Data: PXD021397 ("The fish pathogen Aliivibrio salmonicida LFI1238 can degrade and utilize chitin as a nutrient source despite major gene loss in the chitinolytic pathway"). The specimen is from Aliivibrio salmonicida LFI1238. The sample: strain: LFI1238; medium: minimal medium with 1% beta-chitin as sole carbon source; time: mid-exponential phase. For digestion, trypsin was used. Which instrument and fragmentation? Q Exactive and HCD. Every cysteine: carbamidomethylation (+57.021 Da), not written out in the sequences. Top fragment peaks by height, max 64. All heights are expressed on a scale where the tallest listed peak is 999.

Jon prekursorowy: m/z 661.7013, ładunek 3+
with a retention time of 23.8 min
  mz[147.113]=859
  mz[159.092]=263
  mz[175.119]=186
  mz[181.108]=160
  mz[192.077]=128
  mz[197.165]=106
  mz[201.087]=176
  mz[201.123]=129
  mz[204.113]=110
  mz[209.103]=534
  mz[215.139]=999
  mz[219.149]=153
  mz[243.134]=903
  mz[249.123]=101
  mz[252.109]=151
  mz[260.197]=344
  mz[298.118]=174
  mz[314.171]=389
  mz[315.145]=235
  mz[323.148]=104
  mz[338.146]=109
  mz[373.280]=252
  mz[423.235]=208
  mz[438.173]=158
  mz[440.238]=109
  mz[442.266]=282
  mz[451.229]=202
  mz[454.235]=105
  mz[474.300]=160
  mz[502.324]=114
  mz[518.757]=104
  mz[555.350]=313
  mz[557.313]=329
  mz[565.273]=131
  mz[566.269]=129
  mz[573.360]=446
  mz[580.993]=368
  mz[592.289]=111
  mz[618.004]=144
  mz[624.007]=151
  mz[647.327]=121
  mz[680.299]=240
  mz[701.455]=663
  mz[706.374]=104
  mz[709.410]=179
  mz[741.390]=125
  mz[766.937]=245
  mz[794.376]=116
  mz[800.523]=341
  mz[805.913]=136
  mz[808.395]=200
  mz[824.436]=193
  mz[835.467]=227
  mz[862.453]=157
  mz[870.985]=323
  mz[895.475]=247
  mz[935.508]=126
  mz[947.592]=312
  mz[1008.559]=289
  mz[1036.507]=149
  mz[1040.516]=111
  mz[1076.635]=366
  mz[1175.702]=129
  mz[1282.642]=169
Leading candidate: IEAHNDKVEFVKAELLK [secure]
Chemical formula: C90H147N23O27; Calculated mass: 1982.0837 Da; Mass error: -0.8 ppm; Backbone bonds with an ion: 16 of 16; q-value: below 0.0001; From protein: ABM domain-containing protein (VSAL_I1588, B6ELV5); Location: 11-27; Organism: Aliivibrio salmonicida
Interpreted peaks: y1 = 147.11 | int. AH-CO = 181.11 | int. EA = 201.09 | int. AH = 209.10 | a2 = 215.14 | b2 = 243.13 | int. HN = 252.11 | y2 = 260.20 | b3 = 314.17 | int. AHN = 323.15 | int. EAH = 338.15 | y3 = 373.28 | a4 = 423.24 | int. AHND = 438.17 | int. KAEL = 442.27 | b4 = 451.23 | b8++ = 454.24 | y8++ = 474.30 | y4 = 502.32 | b9++ = 518.76 | y5-H2O = 555.35 | y14+++ = 557.31 | b5 = 565.27 | y5 = 573.36 | y15+++ = 580.99 | b10++ = 592.29 | y16+++ = 624.01 | b6 = 680.30 | y6 = 701.46 | b13++ = 741.39 | y13++ = 766.94 | y7 = 800.52 | b14++ = 805.91 | b7 = 808.40 | y14++ = 835.47 | b15++ = 862.45 | y15++ = 870.99 | y16++ = 935.51 | y8 = 947.59 | b9 = 1036.51 | y9 = 1076.64 | y10 = 1175.70 | b11 = 1282.64